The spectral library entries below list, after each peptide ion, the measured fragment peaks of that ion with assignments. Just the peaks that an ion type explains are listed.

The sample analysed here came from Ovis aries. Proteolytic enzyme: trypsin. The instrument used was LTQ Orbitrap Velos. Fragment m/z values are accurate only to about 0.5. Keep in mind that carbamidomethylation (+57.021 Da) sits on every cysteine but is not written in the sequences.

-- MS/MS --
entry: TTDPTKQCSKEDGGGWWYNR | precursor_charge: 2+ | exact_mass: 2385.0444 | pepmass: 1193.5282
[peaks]
452.3,7% <y3+>
638.4,11% <y4+>
684.4,3% <y11++>
754.5,5% <b7-H2O+>
772.6,4% <b7+>
824.5,5% <y5+>
881.5,3% <y6+>
936.1,5% <y15++>
938.7,5% <y7+>
995.6,100% <y8+>
996.5,43% <y8+ M+1>
1001.6,4% <b9-H2O+>
1035.3,87% <y17++>
1110.6,22% <y9+>
1111.7,10% <y9+ M+1>
1239.6,12% <y10+>
1240.8,9% <y10+ M+1>
1258.8,3% <b11-H2O+>
1276.9,5% <b11+>
1367.8,12% <y11+>
1368.8,7% <y11+ M+1>
1373.9,4% <b12-H2O+>
1391.8,29% <b12+>
1392.8,22% <b12+ M+1>
1454.8,7% <y12+>
1505.8,3% <b14+>
1562.9,5% <b15+>
1597.9,6% <y13-NH3+>
1614.9,12% <y13+>
1615.9,10% <y13+ M+1>
1725.9,9% <y14-NH3+>
1727.0,11% <y14-NH3+ M+1>
1742.9,11% <y14+>
1743.9,9% <y14+ M+1>
Probability: 99%